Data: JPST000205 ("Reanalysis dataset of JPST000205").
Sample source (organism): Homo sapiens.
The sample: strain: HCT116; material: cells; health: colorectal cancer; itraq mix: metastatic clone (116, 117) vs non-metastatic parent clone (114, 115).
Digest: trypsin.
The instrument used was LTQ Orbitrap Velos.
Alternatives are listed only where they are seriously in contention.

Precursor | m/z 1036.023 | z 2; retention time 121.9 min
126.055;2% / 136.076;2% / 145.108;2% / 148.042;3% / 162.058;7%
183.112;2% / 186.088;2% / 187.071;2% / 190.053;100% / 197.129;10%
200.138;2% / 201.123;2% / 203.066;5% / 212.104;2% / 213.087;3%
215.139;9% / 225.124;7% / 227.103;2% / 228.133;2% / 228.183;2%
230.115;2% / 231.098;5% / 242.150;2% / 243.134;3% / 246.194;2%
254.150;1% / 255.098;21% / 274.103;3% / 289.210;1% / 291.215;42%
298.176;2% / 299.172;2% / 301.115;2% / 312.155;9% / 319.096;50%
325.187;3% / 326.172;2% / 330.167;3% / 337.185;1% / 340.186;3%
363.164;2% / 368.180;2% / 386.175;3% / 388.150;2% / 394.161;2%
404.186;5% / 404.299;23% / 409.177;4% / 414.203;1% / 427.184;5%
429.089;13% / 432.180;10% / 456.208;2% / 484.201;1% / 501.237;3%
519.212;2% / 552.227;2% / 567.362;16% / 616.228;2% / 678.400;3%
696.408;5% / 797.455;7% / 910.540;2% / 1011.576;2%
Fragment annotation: imm Y = 136.08, intact tag = 145.11, a1 = 162.06, int. LS-18 = 183.11, int. AN = 186.09, int. DA = 187.07, b1 = 190.05, int. TL-18 = 197.13, int. NL-28 = 200.14, int. LS = 201.12, int. SD = 203.07, int. QT-18 = 212.10, int. TE-18 = 213.09, int. TL = 215.14, int. EL-18 = 225.12, int. NL = 228.13, int. QT = 230.12, int. TE = 231.10, int. LQ = 242.15, int. EL = 243.13, b2-64 = 255.10, int. SDA = 274.10, y1 = 291.22, int. ANL = 299.17, int. DAN = 301.12, int. ELS-18 = 312.16, b2 = 319.10, int. ELS = 330.17, b3-64 = 368.18, int. SDAN = 388.15, int. TEY = 394.16, a3 = 404.19, y2 = 404.30, b3 = 432.18, b4 = 519.21, y3 = 567.36, b5-18 = 616.23, y4-18 = 678.40, y4 = 696.41, y5 = 797.46, y6 = 910.54, y7 = 1011.58
Best hit: (ac)-M(ox)ELSDANLQTLTEYLK(itraq4) (prob. 0.99)
Modifications: acetylation on the N-terminus, oxidation on M1 and an iTRAQ 4-plex tag on K16; Monoisotopic mass: 2070.0313 Da; Share of listed intensity explained: 86%; Bond coverage: 11 of 15; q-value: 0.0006; From protein: Exportin-2 (CSE1L, P55060); Precursor neutral mass: 2070.031 Da; Order taken from the database: D5-Q9